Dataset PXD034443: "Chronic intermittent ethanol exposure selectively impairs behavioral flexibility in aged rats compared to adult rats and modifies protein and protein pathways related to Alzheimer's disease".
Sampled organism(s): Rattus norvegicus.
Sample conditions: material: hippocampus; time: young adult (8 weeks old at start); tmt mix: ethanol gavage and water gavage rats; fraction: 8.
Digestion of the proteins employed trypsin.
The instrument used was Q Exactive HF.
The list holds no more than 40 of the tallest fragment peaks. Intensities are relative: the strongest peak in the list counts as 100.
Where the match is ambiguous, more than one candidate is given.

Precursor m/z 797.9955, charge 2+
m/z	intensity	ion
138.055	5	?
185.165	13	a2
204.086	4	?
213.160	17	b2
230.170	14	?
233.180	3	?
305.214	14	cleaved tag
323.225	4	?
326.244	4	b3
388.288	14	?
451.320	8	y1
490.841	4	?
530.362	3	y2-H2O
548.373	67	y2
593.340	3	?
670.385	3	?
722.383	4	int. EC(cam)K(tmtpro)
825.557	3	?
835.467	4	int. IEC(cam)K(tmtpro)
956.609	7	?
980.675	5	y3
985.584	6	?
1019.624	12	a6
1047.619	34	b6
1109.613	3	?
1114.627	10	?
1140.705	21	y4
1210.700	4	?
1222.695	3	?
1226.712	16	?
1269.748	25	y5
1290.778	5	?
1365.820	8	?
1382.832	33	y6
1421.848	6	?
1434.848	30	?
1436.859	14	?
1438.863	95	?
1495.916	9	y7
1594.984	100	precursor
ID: VIIEC(cam)K(tmtpro)PK(tmtpro)
Estimated confidence: confident, 99%
Mods: carbamidomethylation on C5, a TMTpro tag on K6 and a TMTpro tag on K8
Molecular formula: C60[13C]14H129N13[15N]4O18S
Theoretical neutral mass: 1593.9773 Da
Precursor error: -0.6 ppm
Bond coverage: 7 of 7
Protein match: Contactin-1 (Cntn1, Q63198)
Location: 432-439
Precursor neutral mass: 1593.976 Da
Order not fixed by the main ion series: none